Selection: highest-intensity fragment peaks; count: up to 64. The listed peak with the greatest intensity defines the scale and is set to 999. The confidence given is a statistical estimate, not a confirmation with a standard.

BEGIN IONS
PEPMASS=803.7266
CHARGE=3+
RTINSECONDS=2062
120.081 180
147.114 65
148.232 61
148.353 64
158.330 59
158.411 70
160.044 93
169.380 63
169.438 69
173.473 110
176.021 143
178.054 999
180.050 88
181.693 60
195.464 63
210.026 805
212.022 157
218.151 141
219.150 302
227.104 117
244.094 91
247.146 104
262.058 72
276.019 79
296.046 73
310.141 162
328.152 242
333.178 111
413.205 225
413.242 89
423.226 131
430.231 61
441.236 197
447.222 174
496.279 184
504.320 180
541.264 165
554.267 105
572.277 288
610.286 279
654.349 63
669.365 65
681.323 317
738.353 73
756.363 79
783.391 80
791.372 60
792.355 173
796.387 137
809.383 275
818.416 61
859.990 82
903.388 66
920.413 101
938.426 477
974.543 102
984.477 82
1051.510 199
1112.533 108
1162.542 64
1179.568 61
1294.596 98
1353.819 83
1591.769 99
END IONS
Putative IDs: {"FVPETIMPSLDQLEQAYNDAK": "very strong"}
PTMs: none
Formula: C107H165N25O36S
Intensity explained: 50%
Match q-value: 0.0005
Source protein: Tryptophan synthase beta chain (trpB, Q1PX47)
Protein positions: 36-56
Organism: Kuenenia stuttgartiensis
Neutral mass: 2408.158 Da
Annotation: y(8) = 938.426, y(6) = 681.323, a(2) = 219.150, internal PETIM = 572.277, y(5) = 610.286, y(7) = 809.383, internal PET = 328.152, internal PSLD = 413.205, y(9) = 1051.510, internal PETI = 441.236, immonium F = 120.081, y(4) = 447.222, y(7)-NH3 = 792.355, internal PSLDQ = 541.264, internal PET-H2O = 310.141, y(2) = 218.151, y(14)++ = 796.387, y(3) = 333.178, b(2) = 247.146, y(8)-H2O = 920.413, y(14) = 1591.769, y(11) = 1294.596, b(6)-H2O = 669.365, y(1) = 147.114, y(10)-NH3 = 1162.542, internal PSLDQL = 654.349, y(10) = 1179.568, b(7) = 818.416, y(7)-H2O = 791.372

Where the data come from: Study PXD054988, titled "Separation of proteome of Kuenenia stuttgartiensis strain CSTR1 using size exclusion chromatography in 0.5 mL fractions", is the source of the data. This sample is of Candidatus Kuenenia stuttgartensis origin. Conditions of this sample: run type: fraction series; strain: CSTR1; material: cell extract; extract: size exclusion fraction F17 (0.5 mL); fraction: F17. Peptides were produced with trypsin as the protease. Instrument used: Orbitrap Fusion. Fragmentation used: HCD.